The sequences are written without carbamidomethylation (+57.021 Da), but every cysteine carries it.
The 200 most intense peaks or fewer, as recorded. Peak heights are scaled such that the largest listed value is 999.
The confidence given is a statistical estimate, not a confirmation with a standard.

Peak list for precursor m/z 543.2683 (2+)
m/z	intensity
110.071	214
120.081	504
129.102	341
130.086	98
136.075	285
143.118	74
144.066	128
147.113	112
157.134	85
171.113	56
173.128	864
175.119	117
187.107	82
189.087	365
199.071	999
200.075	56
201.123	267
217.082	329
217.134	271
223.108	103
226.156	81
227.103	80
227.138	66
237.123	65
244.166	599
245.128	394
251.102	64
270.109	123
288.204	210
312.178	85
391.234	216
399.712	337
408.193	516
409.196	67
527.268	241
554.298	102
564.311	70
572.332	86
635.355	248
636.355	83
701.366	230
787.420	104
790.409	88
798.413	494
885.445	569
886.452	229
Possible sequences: {"DTAPFYFPK": "firm"}
Molecular formula: C54H72N10O14
Mass error: -0.8 ppm
Bonds covered: 7 of 8
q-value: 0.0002
Neutral mass: 1084.522 Da
Labelled peaks:
b2-H2O	199.071
y2	244.166
internal-PFY	408.193
immonium F	120.081
y6	798.413
internal-PF	245.128
a2	189.087
y1-H2O	129.102
y6^2	399.712
b2	217.082
immonium Y	136.075
internal-PF-CO	217.134
y5	701.366
y3	391.234
b3-H2O	270.109
y1	147.113
y4	554.298
y1-NH3	130.086
y2-H2O	226.156
internal-PFY iso1	409.196
y2-NH3	227.138
b2-H2O iso1	200.075

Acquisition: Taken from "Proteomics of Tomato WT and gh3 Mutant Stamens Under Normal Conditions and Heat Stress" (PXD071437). Taxon: Solanum lycopersicum. Conditions of this sample: strain: Micro-Tom; material: stamens from 10 mm floral buds. Peptides were generated by digestion with trypsin. MS/MS acquired on Q Exactive.